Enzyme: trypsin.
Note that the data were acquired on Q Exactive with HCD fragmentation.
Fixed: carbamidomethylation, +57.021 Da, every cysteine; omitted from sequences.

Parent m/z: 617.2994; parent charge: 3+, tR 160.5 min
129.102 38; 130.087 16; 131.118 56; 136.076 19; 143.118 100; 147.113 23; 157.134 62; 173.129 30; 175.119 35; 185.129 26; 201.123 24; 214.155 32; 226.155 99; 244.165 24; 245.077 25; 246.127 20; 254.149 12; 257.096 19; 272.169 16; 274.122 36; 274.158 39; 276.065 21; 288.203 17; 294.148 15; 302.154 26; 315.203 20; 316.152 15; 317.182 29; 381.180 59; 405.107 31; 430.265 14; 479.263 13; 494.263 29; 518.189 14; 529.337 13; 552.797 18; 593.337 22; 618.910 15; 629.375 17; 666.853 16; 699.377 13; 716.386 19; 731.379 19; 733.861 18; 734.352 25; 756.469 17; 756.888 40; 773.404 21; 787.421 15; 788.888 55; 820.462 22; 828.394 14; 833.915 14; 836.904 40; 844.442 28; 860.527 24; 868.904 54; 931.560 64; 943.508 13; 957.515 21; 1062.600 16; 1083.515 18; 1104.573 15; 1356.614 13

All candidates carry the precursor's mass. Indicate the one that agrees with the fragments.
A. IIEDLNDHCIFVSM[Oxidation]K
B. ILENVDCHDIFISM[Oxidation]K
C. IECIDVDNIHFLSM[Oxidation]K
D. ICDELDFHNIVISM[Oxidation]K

D, peptide ICDELDFHNIVISM[Oxidation]K.

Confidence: 99%
Assignments:
mz,ion
147.113,y(1)
294.148,y(2)
381.180,y(3)
494.263,y(4)
593.337,y(5)
820.462,y(7)
957.515,y(8)
479.263,y(8)(2+)
552.797,y(9)(2+)
666.853,y(11)(2+)
731.379,y(12)(2+)
788.888,y(13)(2+)
868.904,y(14)(2+)
274.122,b(2)
518.189,b(4)
1356.614,b(11)
129.102,y(1)-H2O
130.087,y(1)-NH3
317.182,y(3)-CH4SO
430.265,y(4)-CH4SO
529.337,y(5)-CH4SO
699.377,y(12)-CH4SO(2+)
756.888,y(13)-CH4SO(2+)
836.904,y(14)-CH4SO(2+)
246.127,a(2)
405.107,int(CDE)